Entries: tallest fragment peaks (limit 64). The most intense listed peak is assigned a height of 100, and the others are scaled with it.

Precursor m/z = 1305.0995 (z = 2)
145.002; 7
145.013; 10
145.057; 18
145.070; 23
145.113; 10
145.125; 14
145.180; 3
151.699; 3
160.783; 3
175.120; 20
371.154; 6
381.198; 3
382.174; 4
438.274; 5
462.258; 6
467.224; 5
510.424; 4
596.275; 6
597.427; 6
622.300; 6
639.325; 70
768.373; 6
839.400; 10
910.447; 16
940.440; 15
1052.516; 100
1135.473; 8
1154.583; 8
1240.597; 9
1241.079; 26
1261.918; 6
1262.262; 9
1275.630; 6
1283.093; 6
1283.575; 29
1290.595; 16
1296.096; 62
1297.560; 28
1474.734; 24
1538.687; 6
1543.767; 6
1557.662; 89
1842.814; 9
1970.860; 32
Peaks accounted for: 175.120 is y1 | 639.325 is y5 | 768.373 is y6 | 839.400 is y7 | 910.447 is y8 | 1052.516 is y10 | 1474.734 is y14 | 1135.473 is b11 | 1557.662 is b15 | 1970.860 is b20 | 622.300 is y5-NH3 | 1543.767 is y15-H2O | 1296.096 is parent-H2O++
Proposed peptide: ESTAAYQTSSSPPIDAAAAEPYGFR with a sodium ion in place of a proton (+21.982 Da) (unlocalised) (0.40) or something else (0.60)

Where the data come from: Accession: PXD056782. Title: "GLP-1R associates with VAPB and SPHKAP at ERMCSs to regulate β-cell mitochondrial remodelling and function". The sample was prepared from Rattus norvegicus. The sample: material: beta cell line (insulinoma cells); extract: anti-FLAG co-immunoprecipitate, on-bead tryptic digest. Enzymatic digestion was performed using trypsin. Fragmentation was carried out by HCD, with Q Exactive as the instrument.